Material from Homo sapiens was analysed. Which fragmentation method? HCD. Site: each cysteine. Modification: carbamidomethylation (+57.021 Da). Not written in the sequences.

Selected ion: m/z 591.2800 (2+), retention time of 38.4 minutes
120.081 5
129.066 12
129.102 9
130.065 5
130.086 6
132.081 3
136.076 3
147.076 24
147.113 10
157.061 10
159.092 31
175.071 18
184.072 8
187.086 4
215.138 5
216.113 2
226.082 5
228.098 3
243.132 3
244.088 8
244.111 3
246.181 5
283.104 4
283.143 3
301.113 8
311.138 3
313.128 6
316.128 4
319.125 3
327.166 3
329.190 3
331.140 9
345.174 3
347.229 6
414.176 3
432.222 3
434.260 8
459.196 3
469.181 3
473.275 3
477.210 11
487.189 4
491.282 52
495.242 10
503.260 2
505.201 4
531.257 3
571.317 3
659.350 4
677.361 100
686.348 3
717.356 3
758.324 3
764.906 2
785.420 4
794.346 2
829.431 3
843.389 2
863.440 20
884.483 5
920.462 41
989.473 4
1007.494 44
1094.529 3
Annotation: 147.113 y1 +K | 246.181 y2 +V | 347.229 y3 +T | 434.260 y4 +S | 491.282 y5 +G | 677.361 y6 +W | 863.440 y7 +W | 432.222 y7^2 | 920.462 y8 +G | 1007.494 y9 +S | 1094.529 y10 +S | 175.071 b2 +SS | 319.125 b4 +SG | 505.201 b5 +W | 129.102 y1-18 | 130.086 y1-17 | 473.275 y5-18 | 659.350 y6-18 | 495.242 y9-18^2 | 157.061 b2-18 | 301.113 b4-18 | 487.189 b5-18 | 147.076 a2 | 477.210 a5 | 313.128 int SGW-18 | 331.140 int SGW | 345.174 int GSTV | 159.092 immonium W
Best hit: SSSGWWGSTVK
Estimated confidence: 99%
Calculated mass: 1180.5513 Da
Intensity explained: 77%
Bonds covered: 10 of 10
Taxon: Homo sapiens
Residues the ladder does not order: none